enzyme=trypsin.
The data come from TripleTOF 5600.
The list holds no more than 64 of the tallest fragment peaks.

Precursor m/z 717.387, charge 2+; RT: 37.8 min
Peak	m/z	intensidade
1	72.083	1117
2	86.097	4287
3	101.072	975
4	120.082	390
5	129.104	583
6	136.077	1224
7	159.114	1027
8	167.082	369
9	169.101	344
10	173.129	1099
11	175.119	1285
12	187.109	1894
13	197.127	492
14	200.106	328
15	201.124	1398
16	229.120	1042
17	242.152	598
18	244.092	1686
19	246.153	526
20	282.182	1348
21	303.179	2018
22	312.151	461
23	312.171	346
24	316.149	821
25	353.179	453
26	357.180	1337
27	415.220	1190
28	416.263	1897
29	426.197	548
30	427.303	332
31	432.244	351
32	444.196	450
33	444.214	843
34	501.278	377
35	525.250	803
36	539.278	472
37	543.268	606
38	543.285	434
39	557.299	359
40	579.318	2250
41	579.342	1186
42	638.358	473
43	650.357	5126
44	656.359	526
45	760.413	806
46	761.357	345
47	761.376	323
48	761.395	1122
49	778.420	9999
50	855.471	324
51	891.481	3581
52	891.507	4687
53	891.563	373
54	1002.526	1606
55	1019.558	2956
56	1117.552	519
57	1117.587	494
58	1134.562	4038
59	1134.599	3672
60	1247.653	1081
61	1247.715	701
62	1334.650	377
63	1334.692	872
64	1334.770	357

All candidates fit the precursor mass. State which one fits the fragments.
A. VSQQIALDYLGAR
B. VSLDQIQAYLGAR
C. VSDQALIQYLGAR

The answer is B. Series b and y, matched ions: 9 for A, 17 for B and 9 for C.

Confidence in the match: high, 99%
Identified fragments: {"175.119": "y1", "246.153": "y2", "303.179": "y3", "416.263": "y4", "579.318": "y5", "650.357": "y6", "778.420": "y7", "891.507": "y8", "1019.558": "y9", "1134.599": "y10", "1247.653": "y11", "1334.692": "y12", "187.109": "b2", "415.220": "b4", "543.285": "b5", "656.359": "b6", "855.471": "b8", "761.395": "y7-NH3", "1002.526": "y9-NH3", "1117.552": "y10-NH3", "282.182": "b3-H2O", "638.358": "b6-H2O", "159.114": "a2", "173.129": "internal-SL-CO", "201.124": "internal-SL", "229.120": "internal-LD", "242.152": "internal-QI", "244.092": "internal-DQ", "316.149": "internal-SLD", "357.180": "internal-LDQ", "72.083": "immonium V", "86.097": "immonium L/I", "101.072": "immonium Q", "136.077": "immonium Y"}